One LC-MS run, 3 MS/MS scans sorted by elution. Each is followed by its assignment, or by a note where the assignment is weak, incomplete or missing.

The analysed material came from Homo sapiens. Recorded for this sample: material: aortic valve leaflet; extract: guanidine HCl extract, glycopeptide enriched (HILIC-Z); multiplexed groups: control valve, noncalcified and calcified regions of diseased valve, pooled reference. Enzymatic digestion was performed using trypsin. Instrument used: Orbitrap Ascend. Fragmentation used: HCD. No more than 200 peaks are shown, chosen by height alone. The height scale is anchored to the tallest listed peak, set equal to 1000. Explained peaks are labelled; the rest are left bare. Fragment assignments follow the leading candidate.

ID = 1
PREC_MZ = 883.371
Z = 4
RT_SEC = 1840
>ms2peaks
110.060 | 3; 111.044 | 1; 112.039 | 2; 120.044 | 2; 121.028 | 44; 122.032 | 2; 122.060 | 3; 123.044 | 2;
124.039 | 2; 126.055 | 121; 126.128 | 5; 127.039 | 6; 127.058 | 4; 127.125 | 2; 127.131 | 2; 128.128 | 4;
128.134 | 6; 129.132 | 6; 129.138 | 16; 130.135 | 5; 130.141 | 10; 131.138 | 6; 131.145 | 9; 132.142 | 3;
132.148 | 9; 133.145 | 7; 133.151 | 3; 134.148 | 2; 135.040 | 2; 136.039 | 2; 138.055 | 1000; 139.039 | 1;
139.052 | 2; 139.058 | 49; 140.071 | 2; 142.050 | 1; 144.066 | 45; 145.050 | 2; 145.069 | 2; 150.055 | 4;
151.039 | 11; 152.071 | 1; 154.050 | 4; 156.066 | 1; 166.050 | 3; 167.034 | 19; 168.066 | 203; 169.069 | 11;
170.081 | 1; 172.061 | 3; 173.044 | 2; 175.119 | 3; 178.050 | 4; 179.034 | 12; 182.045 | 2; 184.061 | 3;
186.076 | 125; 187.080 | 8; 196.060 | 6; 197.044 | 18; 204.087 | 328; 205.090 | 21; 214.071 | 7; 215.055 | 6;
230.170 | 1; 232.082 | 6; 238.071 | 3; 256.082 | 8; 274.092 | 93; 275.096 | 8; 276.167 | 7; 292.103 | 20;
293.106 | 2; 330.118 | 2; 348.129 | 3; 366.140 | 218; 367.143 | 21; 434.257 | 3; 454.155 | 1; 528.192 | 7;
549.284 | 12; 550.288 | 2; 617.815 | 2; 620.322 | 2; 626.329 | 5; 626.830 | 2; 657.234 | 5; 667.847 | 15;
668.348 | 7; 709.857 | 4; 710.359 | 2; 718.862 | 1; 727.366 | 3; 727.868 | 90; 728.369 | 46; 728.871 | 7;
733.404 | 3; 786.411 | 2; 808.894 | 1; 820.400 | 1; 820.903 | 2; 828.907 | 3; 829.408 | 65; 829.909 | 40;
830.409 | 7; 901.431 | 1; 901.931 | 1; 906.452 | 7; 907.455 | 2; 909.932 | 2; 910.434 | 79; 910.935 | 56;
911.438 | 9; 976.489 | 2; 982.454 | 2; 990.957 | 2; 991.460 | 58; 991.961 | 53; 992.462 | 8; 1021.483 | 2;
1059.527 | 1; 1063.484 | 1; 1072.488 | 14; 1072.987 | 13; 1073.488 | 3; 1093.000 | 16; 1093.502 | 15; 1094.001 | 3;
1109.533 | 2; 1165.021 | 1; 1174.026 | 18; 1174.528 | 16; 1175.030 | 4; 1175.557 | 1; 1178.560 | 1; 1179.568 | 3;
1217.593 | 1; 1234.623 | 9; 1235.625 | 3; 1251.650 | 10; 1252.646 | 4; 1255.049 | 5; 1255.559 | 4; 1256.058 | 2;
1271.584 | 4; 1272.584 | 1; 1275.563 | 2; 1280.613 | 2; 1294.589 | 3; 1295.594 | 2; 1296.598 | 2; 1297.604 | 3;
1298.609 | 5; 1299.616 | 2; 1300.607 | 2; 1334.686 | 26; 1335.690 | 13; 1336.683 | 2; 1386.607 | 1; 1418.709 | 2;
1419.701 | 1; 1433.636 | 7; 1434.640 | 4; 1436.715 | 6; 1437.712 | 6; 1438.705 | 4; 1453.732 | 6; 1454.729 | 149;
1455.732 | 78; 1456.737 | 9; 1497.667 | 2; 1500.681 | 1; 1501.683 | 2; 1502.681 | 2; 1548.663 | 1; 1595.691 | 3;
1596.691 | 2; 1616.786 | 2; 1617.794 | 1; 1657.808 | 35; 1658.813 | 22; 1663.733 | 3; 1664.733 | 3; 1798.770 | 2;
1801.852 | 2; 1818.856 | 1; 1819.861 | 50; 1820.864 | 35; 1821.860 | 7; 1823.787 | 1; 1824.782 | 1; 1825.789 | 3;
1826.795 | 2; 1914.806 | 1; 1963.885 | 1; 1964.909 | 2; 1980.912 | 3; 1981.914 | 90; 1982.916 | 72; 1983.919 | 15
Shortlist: unassigned

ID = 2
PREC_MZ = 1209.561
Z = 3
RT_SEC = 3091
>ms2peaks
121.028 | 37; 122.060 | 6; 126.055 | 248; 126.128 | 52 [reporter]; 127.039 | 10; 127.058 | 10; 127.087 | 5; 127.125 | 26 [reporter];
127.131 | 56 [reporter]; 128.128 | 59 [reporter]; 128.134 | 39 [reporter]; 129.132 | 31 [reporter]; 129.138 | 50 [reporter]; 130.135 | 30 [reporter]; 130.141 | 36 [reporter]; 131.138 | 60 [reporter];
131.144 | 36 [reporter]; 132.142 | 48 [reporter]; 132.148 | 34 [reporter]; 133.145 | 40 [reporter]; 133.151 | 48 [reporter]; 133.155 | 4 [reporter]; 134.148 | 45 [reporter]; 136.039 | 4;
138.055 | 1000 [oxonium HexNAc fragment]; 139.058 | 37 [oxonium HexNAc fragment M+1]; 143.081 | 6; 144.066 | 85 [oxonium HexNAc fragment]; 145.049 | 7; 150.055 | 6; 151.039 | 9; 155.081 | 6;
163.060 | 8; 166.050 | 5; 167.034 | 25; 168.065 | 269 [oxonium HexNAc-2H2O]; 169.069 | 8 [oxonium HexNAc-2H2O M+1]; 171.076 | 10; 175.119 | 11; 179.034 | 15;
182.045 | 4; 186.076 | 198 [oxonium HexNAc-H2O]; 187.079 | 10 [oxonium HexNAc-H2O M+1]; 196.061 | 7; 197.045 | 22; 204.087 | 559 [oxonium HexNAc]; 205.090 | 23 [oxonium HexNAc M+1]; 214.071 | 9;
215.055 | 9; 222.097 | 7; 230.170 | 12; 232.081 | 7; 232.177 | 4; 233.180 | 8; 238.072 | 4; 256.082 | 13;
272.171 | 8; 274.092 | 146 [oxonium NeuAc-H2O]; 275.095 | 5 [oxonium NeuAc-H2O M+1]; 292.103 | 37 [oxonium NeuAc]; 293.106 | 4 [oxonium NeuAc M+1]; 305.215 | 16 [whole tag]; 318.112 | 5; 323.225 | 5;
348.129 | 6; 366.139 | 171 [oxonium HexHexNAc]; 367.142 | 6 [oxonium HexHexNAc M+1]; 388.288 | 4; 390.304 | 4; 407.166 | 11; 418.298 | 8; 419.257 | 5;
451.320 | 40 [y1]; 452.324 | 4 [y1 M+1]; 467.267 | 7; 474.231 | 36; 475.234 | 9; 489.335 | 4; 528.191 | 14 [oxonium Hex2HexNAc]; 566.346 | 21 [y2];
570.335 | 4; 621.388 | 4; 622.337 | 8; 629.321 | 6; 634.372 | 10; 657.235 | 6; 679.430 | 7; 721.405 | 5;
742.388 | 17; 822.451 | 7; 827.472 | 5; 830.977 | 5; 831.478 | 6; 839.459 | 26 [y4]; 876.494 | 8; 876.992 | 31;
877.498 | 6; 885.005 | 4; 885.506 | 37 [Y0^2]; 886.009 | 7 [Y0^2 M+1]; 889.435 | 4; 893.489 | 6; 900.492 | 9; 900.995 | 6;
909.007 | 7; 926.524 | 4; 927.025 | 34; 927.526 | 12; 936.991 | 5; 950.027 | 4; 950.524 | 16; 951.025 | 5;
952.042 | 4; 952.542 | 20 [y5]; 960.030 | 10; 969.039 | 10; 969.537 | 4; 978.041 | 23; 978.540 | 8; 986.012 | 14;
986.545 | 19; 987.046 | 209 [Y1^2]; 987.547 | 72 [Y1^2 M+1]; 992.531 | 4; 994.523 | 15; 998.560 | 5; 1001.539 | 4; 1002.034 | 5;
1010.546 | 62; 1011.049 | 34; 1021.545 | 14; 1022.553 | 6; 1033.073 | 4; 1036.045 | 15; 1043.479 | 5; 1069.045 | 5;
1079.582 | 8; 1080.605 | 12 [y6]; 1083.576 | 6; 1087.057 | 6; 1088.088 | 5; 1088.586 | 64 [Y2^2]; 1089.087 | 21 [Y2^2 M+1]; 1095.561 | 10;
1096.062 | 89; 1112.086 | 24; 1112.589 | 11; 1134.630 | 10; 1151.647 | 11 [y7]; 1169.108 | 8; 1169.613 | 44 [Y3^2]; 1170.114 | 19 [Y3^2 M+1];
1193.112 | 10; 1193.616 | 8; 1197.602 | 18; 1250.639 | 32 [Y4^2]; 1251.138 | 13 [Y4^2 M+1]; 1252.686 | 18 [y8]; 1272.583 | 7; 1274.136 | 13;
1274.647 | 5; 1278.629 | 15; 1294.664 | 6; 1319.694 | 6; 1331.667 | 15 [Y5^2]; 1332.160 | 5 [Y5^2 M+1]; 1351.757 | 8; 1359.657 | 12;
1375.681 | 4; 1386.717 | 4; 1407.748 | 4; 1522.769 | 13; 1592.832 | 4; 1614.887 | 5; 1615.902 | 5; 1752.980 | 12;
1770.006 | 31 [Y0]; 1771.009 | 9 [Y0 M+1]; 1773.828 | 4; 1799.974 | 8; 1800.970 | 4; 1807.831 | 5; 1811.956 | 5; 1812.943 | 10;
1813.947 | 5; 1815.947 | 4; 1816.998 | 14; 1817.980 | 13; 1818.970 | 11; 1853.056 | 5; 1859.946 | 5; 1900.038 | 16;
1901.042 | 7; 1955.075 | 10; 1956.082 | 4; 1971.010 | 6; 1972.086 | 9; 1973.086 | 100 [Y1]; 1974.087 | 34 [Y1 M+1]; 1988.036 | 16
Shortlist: {"(+304.21)-NVTAQIC(+57.02)IDK(+304.21) plus an N-glycan near 1857 Da; its composition is open": "probable"}

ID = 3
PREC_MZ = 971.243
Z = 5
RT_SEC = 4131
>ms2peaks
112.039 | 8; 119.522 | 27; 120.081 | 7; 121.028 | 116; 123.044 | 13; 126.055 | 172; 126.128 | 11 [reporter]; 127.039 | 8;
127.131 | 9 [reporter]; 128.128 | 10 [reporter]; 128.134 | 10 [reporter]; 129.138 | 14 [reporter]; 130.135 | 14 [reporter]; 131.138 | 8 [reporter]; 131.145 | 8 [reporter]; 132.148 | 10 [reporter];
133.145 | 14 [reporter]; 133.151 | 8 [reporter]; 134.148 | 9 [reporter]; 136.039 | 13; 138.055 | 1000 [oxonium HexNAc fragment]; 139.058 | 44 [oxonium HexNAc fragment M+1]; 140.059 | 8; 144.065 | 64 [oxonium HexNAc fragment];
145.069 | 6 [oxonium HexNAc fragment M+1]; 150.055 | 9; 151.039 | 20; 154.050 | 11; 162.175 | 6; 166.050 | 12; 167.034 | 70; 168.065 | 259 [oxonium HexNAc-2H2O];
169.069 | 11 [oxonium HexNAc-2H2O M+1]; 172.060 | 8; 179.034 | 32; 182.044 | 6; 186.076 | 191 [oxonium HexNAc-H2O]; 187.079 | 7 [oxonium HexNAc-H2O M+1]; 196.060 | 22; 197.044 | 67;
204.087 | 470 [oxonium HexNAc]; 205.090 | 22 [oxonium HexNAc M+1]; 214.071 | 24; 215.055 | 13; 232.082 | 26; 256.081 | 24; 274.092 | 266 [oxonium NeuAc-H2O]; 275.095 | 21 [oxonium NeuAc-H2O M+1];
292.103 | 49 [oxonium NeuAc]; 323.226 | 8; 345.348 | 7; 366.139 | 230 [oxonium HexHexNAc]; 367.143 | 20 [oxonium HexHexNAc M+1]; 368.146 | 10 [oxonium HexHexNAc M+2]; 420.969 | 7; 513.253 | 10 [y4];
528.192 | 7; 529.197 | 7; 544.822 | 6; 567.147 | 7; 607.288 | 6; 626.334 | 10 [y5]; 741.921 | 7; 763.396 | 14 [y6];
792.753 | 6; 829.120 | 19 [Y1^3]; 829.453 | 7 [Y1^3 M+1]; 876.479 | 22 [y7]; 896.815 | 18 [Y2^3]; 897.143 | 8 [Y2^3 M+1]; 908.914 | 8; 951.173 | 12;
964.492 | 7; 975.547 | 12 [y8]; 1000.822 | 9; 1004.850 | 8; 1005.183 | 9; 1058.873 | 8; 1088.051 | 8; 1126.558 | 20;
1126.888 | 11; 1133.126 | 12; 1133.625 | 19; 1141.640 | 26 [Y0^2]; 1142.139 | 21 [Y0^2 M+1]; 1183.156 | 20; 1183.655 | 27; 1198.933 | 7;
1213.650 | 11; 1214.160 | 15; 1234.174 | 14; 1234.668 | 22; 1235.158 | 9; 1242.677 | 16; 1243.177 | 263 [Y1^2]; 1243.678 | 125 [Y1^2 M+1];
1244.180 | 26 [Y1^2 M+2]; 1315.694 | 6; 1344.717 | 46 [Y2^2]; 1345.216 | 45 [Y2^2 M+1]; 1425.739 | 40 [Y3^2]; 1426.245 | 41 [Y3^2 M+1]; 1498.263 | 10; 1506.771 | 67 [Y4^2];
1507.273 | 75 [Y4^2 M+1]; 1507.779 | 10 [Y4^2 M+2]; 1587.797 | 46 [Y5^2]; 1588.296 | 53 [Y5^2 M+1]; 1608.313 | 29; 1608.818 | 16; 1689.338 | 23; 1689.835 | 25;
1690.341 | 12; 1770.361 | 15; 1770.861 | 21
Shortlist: {"(+304.21)-NSFN(+2569.90)ISNLLVLHLSHNR": "probable"}